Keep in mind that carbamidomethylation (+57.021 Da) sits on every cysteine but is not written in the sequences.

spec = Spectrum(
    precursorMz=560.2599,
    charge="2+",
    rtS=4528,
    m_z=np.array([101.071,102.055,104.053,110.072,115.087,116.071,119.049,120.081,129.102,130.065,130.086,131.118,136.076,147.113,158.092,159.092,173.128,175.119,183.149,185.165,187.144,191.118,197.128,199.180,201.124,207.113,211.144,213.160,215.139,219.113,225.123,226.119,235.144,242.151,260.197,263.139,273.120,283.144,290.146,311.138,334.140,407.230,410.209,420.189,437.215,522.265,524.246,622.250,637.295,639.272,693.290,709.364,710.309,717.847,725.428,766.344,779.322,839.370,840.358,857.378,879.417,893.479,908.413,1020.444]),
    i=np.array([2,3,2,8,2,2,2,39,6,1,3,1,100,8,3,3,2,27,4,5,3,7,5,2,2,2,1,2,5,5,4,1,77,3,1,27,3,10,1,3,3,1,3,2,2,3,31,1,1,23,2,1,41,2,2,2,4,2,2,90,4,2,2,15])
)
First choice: VYFADSFDR
Confidence in the match: 0.99
PTMs: none
Elemental formula: C52H70N12O16
Monoisotopic mass: 1118.5033 Da
Precursor error: +1.8 ppm
Intensity explained: 81%
Cleavages seen: 8 of 8
Protein: Calnexin (CANX, P27824)
Position in protein: 69-77
Organism: Homo sapiens
Precursor neutral mass: 1118.505 Da
Order not shown by the fragments: none
Ion assignments: 120.081 F immonium, 136.076 Y immonium, 158.092 y1-NH3+, 175.119 y1+, 191.118 int(FA-CO), 219.113 int(FA), 235.144 a2+, 263.139 b2+, 273.120 y2-NH3+, 290.146 y2+, 311.138 y5-H2O++, 334.140 int(FAD), 410.209 b3+, 420.189 y3-NH3+, 437.215 y3+, 524.246 y4+, 622.250 y5-NH3+, 639.272 y5+, 693.290 y6-NH3+, 710.309 y6+, 839.370 y7-H2O+, 840.358 y7-NH3+, 857.378 y7+, 1020.444 y8+

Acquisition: Species sampled: Homo sapiens. The sample: method: Q Exactive, LC-MS/MS. MS/MS fragmentation: HCD.